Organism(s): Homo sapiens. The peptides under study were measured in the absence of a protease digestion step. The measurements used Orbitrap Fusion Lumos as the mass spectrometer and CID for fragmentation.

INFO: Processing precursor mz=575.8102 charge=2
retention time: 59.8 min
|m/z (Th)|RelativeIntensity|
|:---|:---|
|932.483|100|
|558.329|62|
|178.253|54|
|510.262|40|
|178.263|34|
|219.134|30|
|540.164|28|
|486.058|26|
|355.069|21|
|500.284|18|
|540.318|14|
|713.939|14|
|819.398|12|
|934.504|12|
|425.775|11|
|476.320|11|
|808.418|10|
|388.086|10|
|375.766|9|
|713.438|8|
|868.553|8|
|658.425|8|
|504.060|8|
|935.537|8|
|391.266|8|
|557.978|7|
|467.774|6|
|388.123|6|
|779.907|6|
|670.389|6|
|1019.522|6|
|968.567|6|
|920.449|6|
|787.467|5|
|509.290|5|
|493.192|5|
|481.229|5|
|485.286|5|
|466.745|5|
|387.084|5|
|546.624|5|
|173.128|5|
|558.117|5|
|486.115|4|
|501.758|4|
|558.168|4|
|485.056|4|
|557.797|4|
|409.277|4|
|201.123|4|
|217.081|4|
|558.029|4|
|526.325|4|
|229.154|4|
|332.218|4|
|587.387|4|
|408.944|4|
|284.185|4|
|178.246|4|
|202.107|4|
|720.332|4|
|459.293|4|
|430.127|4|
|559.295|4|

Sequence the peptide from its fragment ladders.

The precursor at m/z 575.8102 with charge 2+ has a neutral mass of 1149.606 Da.

y fragments, read from the C-terminus, starting with one water and one proton (19.018):
y2 219.134: +200.116 = perhaps L/I + S, or T + V (order unknown)
y3 332.218: +113.084 = L/I
y5 587.387: +255.169 = perhaps R + V (order unknown)
y6 658.425: +71.038 = A
y7 787.467: +129.042 = E
Interval from the last y ion to the full peptide (MH+): 363.15 = a gap, not read here

b fragments, read from the N-terminus, starting with one proton (1.007):
b2 217.081: +216.074 = perhaps C + L/I, or D + T, or E + S (order unknown)
b4 493.192: +276.111 = perhaps E + F (order unknown)
b6 720.332: +227.140 = perhaps A + R, or L/I + N, or Q + V (order unknown)
b7 819.398: +99.066 = V
b8 932.483: +113.085 = L/I
b9 1019.522: +87.039 = S
From the last b ion to the whole peptide (MH+ - H2O): 113.08 = L/I

b 217.081 plus y 787.467 differs from the neutral mass plus two protons by 147.07 = F
b 720.332 plus y 587.387 differs from the neutral mass plus two protons by 156.10 = R

Together the steps give [gap 216.074]FEARVLSL, with each open stretch written as its mass. L = Leu or Ile.

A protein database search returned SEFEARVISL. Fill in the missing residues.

216.074 = SE (calculated 216.075)
Peptide mass: 1149.603 Da (calculated).

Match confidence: 99%
Fragment ions: y2-H2O at 201.123, b2 at 217.081, y2 at 219.134, y3 at 332.218, b8²⁺ at 466.745, y8²⁺ at 467.774, b4 at 493.192, b9²⁺ at 510.262, y5 at 587.387, y6 at 658.425, b6 at 720.332, y7 at 787.467, b7 at 819.398, b8 at 932.483, b9 at 1019.522